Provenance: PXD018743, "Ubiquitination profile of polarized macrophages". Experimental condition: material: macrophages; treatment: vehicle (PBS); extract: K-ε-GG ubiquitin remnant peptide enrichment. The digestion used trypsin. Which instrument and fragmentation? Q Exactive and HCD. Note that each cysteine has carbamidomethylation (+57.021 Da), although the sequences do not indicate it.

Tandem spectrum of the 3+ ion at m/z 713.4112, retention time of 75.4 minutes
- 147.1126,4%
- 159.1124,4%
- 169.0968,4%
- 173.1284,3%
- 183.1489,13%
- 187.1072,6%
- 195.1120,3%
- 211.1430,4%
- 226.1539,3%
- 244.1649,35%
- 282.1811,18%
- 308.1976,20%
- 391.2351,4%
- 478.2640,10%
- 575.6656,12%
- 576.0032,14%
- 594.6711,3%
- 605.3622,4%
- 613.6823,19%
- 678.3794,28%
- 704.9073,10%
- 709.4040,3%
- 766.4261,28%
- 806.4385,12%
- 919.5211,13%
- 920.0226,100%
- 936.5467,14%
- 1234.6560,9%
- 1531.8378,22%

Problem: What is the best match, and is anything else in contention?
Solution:
1. VSLPPIPTVSNIK(+114.04)SLSFPK [0.99]

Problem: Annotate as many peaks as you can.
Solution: 920.0226 is y16++, 244.1649 is y2, 678.3794 is y6, 766.4261 is y13++, 1531.8378 is y13, 308.1976 is internal-LPP, 613.6823 is y16+++, 282.1811 is b3-H2O, 183.1489 is internal-LP-CO, 478.2640 is y4, 187.1072 is b2, 605.3622 is internal-PPIPTV, 159.1124 is a2, 391.2351 is y3, 211.1430 is internal-LP, 169.0968 is b2-H2O, 147.1126 is y1, 226.1539 is y2-H2O, 195.1120 is internal-PP